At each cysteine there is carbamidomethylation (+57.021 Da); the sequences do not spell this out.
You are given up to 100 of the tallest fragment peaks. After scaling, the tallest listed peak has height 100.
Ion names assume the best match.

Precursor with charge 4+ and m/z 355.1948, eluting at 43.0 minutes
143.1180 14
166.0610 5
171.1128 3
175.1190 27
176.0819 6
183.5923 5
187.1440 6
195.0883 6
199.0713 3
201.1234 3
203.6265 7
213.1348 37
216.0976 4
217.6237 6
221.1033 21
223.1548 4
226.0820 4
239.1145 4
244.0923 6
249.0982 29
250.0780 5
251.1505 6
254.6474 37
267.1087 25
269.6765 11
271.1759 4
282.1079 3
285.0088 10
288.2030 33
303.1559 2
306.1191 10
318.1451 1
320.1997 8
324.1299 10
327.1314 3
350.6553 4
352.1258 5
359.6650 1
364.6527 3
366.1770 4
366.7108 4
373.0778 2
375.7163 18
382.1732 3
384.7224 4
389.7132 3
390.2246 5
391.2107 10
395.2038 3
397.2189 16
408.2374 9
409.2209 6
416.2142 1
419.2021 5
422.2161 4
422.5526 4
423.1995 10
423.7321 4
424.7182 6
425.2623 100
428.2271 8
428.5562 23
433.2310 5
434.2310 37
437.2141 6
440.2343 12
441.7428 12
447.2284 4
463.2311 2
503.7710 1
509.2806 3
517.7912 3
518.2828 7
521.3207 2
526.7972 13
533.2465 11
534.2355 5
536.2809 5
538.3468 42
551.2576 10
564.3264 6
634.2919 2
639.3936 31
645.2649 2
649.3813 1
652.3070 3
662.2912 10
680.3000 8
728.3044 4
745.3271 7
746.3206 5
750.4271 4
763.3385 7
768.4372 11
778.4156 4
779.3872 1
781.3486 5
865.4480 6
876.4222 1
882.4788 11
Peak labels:
175.1190 → y1
288.2030 → y2
425.2623 → y3
213.1348 → y3(2+)
538.3468 → y4
269.6765 → y4(2+)
639.3936 → y5
320.1997 → y5(2+)
768.4372 → y6
384.7224 → y6(2+)
882.4788 → y7
441.7428 → y7(2+)
526.7972 → y9(2+)
397.2189 → y10(3+)
440.2343 → y11(3+)
366.1770 → b3
183.5923 → b3(2+)
423.1995 → b4
536.2809 → b5
271.1759 → y2-NH3
408.2374 → y3-NH3
521.3207 → y4-NH3
750.4271 → y6-H2O
375.7163 → y6-H2O(2+)
865.4480 → y7-NH3
433.2310 → y7-NH3(2+)
517.7912 → y9-H2O(2+)
518.2828 → y9-NH3(2+)
201.1234 → a2
395.2038 → a4
143.1180 → internal GL-CO
171.1128 → internal GL
195.0883 → internal HG
216.0976 → internal NE-CO
223.1548 → internal IH-CO
226.0820 → internal NE-H2O
239.1145 → internal EH-CO
244.0923 → internal NE
249.0982 → internal EH-H2O
251.1505 → internal IH
267.1087 → internal EH
306.1191 → internal EHG-H2O
324.1299 → internal EHG
422.2161 → internal HGLN
437.2141 → internal EHGL
Leading candidate: VEHGLNETIHIR
P(correct): 99%
Modifications: none | Theoretical neutral mass: 1416.7474 Da | Precursor error: +1.9 ppm | Backbone bonds with an ion: 11 of 11 | Protein: Nucleoporin p54 (NUP54, Q7Z3B4) | Protein positions: 491-502 | Organism: Homo sapiens | Precursor neutral mass: 1416.750 Da | Order taken from the database: none

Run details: The origin of the sample is Homo sapiens. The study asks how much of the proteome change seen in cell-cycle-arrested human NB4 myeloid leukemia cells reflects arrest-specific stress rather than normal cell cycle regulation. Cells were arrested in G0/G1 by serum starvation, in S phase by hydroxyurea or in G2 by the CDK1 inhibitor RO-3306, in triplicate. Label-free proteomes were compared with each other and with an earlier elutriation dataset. Experimental condition: strain: NB4; material: cells; medium: RPMI-1640; method: label-free nanoLC-MS/MS, Q Exactive, Top10 HCD. Fragmented using HCD.